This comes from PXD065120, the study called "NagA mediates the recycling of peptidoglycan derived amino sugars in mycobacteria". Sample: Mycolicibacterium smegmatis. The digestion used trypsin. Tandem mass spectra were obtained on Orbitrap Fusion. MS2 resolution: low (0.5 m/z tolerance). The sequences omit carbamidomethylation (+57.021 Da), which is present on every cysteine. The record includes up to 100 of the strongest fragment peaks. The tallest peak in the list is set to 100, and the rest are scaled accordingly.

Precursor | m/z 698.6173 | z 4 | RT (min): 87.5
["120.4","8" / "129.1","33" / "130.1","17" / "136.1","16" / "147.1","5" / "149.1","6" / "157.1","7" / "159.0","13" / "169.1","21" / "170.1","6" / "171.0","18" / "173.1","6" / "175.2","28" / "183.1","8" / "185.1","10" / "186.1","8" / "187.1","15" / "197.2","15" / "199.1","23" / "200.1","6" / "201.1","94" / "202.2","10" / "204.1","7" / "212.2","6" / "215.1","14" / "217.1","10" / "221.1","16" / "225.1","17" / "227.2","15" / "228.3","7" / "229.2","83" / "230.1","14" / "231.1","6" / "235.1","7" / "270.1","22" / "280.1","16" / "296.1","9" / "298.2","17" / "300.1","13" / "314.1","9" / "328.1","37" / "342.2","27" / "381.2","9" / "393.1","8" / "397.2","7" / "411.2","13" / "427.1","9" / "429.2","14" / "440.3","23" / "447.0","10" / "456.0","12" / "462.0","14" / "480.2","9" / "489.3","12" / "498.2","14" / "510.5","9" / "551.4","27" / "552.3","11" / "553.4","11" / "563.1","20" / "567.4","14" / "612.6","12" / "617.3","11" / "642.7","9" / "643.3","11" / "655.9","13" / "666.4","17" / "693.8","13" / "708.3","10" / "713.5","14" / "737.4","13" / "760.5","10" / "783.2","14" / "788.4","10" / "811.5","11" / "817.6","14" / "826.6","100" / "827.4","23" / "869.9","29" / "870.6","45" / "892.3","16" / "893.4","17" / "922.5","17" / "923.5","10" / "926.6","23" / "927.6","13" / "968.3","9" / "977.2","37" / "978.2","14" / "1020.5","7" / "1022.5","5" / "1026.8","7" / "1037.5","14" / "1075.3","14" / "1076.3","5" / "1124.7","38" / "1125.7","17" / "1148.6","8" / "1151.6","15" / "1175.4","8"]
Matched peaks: y1 175.2, y3 440.3, y4 553.4, y5 666.4, y6 737.4, y8 922.5, y9 1037.5, y10 1124.7, y12++ 655.9, y13++ 713.5, y15++ 826.6, y16++ 869.9, y18++ 977.2, y19++ 1026.8, y20++ 1075.3, b2 229.2, b3 328.1, b6 643.3, y1-H2O 157.1, y9-NH3 1020.5, a2 201.1, y17++ or b18-H2O++ 926.6, y8 13C 923.5
Possible identities:
#1 DLVVDTPVTLSPEDSVSDANALLHKR [very high, 99%]
Modifications: none
Formula: C120H199N33O43
Error: +0.1 ppm
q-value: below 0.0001
Taxon: Mycolicibacterium smegmatis
Observed mass: 2790.440 Da